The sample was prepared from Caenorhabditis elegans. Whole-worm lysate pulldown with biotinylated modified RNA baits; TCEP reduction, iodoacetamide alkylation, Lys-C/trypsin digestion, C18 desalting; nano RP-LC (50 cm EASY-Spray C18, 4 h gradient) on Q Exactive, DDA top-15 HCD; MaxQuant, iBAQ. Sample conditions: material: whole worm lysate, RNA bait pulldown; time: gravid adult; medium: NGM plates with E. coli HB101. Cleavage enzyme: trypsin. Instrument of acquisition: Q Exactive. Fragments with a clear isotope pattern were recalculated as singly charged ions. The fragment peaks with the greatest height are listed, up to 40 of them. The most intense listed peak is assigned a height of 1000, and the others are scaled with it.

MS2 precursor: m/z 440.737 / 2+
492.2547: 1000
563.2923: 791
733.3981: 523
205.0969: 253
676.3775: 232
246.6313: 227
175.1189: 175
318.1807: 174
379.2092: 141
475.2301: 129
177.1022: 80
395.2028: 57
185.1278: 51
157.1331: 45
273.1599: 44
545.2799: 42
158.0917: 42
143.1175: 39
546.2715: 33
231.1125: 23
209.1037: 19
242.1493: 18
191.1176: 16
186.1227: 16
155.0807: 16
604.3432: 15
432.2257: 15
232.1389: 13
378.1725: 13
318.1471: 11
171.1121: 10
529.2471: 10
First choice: FGIAPGYR
P(correct): 99%
Modified residues: none; Theoretical neutral mass: 879.4603 Da; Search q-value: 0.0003; From protein: BUD13 homolog (bud-13, P30640); Position in protein: 415-422; Taxon: Caenorhabditis elegans; Neutral mass: 879.459 Da; Residues whose order the peaks leave open: G6-Y7
Peak annotations:
m/z 143.1175: internal GI-CO
m/z 155.0807: internal PG
m/z 157.1331: internal IA-CO
m/z 158.0917: y1-NH3+
m/z 171.1121: internal GI
m/z 175.1189: y1+
m/z 177.1022: a2+
m/z 185.1278: internal IA
m/z 205.0969: b2+
m/z 242.1493: internal GIA
m/z 246.6313: y4++
m/z 318.1471: internal PGY
m/z 318.1807: b3+
m/z 378.1725: y3-NH3+
m/z 395.2028: y3+
m/z 432.2257: precursor-NH3++
m/z 475.2301: y4-NH3+
m/z 492.2547: y4+
m/z 546.2715: y5-NH3+
m/z 563.2923: y5+
m/z 676.3775: y6+
m/z 733.3981: y7+